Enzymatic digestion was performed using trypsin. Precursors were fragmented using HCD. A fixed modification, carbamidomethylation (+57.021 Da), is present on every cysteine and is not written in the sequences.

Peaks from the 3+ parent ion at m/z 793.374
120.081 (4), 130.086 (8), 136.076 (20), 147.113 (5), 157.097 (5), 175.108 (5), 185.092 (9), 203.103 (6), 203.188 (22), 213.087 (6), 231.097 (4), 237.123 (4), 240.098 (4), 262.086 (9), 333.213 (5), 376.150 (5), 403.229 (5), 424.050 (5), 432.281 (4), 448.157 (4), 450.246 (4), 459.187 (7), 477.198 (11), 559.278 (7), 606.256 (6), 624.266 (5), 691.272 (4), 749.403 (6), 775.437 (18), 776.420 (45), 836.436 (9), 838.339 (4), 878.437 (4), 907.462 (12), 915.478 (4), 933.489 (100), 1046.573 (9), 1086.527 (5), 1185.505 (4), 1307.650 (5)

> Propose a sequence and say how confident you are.
* ETYTFENSVNM[Oxidation]LPSSTEVSVK - 99%

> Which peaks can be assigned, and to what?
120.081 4 immonium F
130.086 8 y1-NH3
136.076 20 immonium Y
147.113 5 y1
157.097 5 int(PS-CO)
175.108 5 ?
185.092 9 int(PS)
203.103 6 a2
203.188 22 ?
213.087 6 b2-H2O
231.097 4 b2
237.123 4 ?
240.098 4 ?
262.086 9 int(NM[Oxidation])
333.213 5 y3
376.150 5 b3-H2O
403.229 5 ?
424.050 5 ?
432.281 4 y4
448.157 4 ?
450.246 4 ?
459.187 7 ?
477.198 11 b4-H2O
559.278 7 ?
606.256 6 ?
624.266 5 b5-H2O
691.272 4 ?
749.403 6 y7
775.437 18 ?
776.420 45 ?
836.436 9 y8
838.339 4 ?
878.437 4 ?
907.462 12 ?
915.478 4 y9-H2O
933.489 100 y9
1046.573 9 y10
1086.527 5 ?
1185.505 4 b10
1307.650 5 y12